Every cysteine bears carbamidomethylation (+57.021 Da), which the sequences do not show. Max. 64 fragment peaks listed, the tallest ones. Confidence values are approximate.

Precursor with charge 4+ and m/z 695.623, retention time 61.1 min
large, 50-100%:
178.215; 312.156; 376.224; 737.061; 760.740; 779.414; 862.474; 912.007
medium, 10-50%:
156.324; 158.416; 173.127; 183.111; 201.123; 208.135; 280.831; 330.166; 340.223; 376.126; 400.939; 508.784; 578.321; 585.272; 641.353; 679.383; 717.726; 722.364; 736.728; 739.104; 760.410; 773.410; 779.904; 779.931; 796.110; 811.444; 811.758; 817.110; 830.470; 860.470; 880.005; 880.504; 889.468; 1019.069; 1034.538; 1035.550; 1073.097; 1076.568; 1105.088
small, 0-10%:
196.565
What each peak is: 860.470 -> y8; 508.784 -> y9^2 +R; 641.353 -> y11^2 +QH; 862.474 -> y14^2 +TK[GG]V; 912.007 -> y15^2 +V; 679.383 -> y18^3 +GGV; 717.726 -> y19^3 +N[Deamidated]; 736.728 -> y20^3 +G; 760.410 -> y21^3 +A; 779.414 -> y22^3 +G; 817.110 -> y23^3 +L; 201.123 -> b2 +IS; 330.166 -> b3 +E; 796.110 -> b23^3; 830.470 -> y14-CH4SO^2; 880.005 -> y15-CH4SO^2; 183.111 -> b2-H2O; 312.156 -> b3-H2O; 173.127 -> a2; 737.061 -> y20^3 M+1; 760.740 -> y21^3 M+1; 880.504 -> y15-CH4SO^2 M+1
Best match: ISELGAGN[Deamidated]GGVVTK[GG]VQHRPSGLIM[Oxidation]AR at M+1 (high)
Share of listed intensity explained: 60% | Cleavages seen: 13 of 25 | Source protein: Dual specificity mitogen-activated protein kinase kinase 2 (MAP2K2, P36507) | Residues: 75-100 | Species: Homo sapiens | Observed mass: 2778.463 Da (M+1 peak) | Stretches of unproven order: I1-S2, G9-V11, T13-V15, Q16-H17, P19-I23, M24-R26

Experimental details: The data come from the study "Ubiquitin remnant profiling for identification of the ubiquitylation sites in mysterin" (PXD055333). organism=Homo sapiens. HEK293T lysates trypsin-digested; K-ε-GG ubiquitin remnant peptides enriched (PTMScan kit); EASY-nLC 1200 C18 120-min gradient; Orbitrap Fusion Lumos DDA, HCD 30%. Conditions of this sample: strain: HEK293T; material: cells; genotype: mysterin wild type overexpression; extract: K-ε-GG ubiquitin remnant peptide enrichment. Enzyme: trypsin. How were the spectra acquired? On Orbitrap Fusion Lumos, using HCD.